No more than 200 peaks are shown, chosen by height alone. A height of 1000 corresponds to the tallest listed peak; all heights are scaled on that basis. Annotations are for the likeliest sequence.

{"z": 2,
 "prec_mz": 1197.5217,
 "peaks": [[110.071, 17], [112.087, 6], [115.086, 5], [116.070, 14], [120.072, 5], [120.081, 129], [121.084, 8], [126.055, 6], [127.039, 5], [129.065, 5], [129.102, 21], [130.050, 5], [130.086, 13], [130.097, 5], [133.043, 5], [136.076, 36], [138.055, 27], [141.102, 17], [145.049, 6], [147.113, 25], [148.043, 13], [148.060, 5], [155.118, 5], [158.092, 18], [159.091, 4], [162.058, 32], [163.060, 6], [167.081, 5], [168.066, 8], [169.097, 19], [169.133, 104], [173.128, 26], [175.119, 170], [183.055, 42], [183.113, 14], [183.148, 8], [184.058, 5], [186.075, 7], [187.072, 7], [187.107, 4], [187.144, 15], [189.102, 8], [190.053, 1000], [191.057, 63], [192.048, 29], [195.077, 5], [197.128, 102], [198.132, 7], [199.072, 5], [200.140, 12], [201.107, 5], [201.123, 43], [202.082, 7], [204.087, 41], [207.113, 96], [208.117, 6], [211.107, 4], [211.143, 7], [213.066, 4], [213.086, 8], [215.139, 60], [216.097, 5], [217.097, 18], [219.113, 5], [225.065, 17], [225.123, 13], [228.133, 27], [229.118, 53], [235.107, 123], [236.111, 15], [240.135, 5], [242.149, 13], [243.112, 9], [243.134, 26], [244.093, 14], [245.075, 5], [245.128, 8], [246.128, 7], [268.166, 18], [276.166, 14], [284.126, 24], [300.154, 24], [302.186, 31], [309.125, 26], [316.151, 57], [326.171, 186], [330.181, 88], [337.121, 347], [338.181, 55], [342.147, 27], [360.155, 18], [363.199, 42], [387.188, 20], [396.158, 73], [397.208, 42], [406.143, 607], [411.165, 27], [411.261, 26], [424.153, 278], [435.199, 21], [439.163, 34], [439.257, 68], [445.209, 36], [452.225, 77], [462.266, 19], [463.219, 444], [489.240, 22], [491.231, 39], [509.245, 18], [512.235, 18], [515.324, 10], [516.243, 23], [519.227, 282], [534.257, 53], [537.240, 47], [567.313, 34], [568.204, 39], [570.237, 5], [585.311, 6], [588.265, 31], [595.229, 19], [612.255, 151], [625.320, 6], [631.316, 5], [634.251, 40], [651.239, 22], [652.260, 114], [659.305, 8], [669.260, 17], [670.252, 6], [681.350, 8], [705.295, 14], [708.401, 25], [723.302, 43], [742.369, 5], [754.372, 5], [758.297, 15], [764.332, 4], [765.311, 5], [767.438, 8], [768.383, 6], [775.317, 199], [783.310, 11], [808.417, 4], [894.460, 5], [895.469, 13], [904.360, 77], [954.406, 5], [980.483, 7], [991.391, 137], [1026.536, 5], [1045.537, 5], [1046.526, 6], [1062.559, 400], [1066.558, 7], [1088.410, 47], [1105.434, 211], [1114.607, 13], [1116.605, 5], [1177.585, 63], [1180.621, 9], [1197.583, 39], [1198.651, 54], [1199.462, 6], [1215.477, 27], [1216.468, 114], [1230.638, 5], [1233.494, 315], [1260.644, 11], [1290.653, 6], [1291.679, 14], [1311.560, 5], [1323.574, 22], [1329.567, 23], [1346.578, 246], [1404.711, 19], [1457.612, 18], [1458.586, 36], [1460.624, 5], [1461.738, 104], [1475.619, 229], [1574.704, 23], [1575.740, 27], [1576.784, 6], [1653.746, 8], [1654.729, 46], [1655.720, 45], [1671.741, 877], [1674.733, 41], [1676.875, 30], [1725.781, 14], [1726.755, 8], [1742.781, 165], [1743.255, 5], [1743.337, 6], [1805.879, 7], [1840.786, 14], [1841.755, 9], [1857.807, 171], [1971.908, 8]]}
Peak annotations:
  112.09 imm R-NH3
  120.08 imm F
  121.08 imm F isotope
  133.04 imm C(cam)
  136.08 imm Y
  141.10 internal AP-CO
  158.09 y1-NH3
  162.06 a1
  163.06 a1 isotope
  169.10 internal AP
  169.13 internal PV-CO
  173.13 internal SI-CO
  175.12 y1
  183.11 internal SI-H2O
  187.07 internal DA
  190.05 b1
  191.06 b1 isotope
  197.13 internal PV
  198.13 internal PV isotope
  201.12 internal SI
  202.08 internal NS
  207.11 internal FS-CO
  208.12 internal FS-CO isotope
  215.14 internal EI-CO
  217.10 internal FS-H2O
  225.12 internal EI-H2O
  229.12 internal ID
  235.11 internal FS
  236.11 internal FS isotope
  242.15 internal IQ
  243.13 internal EI
  268.17 internal APV
  284.13 internal DAP
  300.15 internal IDA
  309.13 a2
  316.15 internal SID
  326.17 internal PVE
  337.12 b2
  338.18 y2
  360.16 b3-CH4SO
  387.19 internal SIDA
  396.16 a3
  397.21 internal IDAP
  406.14 b3-H2O
  424.15 b3
  435.20 y3-NH3
  439.26 internal PVEI
  452.23 y3
  463.22 internal FSID
  509.25 a4
  519.23 b4-H2O
  537.24 b4
  567.31 internal PVEIQ
  588.27 b5-CH4SO
  595.23 y4-NH3
  612.26 y4
  634.25 b5-H2O
  652.26 b5
  659.31 b6-CH4SO
  705.30 b6-H2O
  723.30 b6
  758.30 y5-NH3
  775.32 y5
  904.36 y6
  991.39 y7
  1088.41 y8-NH3
  1105.43 y8
  1215.48 y9-H2O
  1216.47 y9-NH3
  1233.49 y9
  1346.58 y10
  1457.61 y11-H2O
  1458.59 y11-NH3
  1475.62 y11
  1653.75 y13-H2O
  1654.73 y13-NH3
  1655.72 y13-NH3 isotope
  1671.74 y13
  1742.78 y14
  1840.79 y15-NH3
  1857.81 y15
Likeliest peptide: (+42.01)-M(+15.99)FSIDAPVEIQNSEYC(+57.02)NYR, very strong
Elemental formula: C103H152N26O36S2; Mass error: -0.6 ppm; Share of listed intensity explained: 79%; Backbone bonds with an ion: 17 of 18

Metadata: Organisms in this study: Spodoptera frugiperda and Trichoplusia ni. Sample conditions: strain: Sf21; material: cells; extract: tryptic peptides, high pH reversed-phase prefractionated; method: MaxQuant Andromeda peak list, HCD FTMS. Proteolytic enzyme: trypsin. Peaks come from MaxQuant's processed lists, in which most multiply charged fragments are given as 1+.